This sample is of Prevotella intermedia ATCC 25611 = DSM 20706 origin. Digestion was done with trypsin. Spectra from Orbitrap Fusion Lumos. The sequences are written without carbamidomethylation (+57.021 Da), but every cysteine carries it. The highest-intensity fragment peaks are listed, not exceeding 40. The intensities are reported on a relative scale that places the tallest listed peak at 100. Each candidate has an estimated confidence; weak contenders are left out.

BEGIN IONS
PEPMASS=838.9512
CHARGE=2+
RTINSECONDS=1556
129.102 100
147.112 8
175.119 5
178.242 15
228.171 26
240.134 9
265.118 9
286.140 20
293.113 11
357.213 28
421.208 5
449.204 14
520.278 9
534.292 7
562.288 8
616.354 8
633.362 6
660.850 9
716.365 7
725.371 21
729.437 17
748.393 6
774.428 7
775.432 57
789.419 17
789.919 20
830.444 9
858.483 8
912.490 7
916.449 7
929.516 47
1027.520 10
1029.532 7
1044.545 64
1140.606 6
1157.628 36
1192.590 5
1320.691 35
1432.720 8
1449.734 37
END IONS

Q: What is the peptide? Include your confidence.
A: VKEYIDAELRQNAK - 99%

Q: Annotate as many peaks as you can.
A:
m/z 129.102: y1-H2O+
m/z 147.112: y1+
m/z 228.171: b2+
m/z 265.118: int(EY-CO)
m/z 293.113: int(EY)
m/z 357.213: b3+
m/z 421.208: int(KEY)
m/z 520.278: b4+
m/z 534.292: int(KEYI)
m/z 616.354: y5+
m/z 633.362: b5+
m/z 660.850: y11++
m/z 716.365: y12-H2O++
m/z 725.371: y12++
m/z 729.437: y6+
m/z 748.393: b6+
m/z 789.419: y13++
m/z 789.919: y13++ isotope
m/z 830.444: precursor-NH3++
m/z 858.483: y7+
m/z 912.490: y8-NH3+
m/z 929.516: y8+
m/z 1027.520: y9-NH3+
m/z 1044.545: y9+
m/z 1140.606: y10-NH3+
m/z 1157.628: y10+
m/z 1320.691: y11+
m/z 1432.720: y12-NH3+
m/z 1449.734: y12+

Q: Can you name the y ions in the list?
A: y1, y5, y6, y7, y8, y9, y10, y11, y12 and y13.

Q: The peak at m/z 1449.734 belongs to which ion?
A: The ion y12+ gives the peak at m/z 1449.734; it corresponds to the last 12 residues (EYIDAELRQNAK), charge 1+.

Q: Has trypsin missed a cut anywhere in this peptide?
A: Number missed: 2, directly after K2 and R10.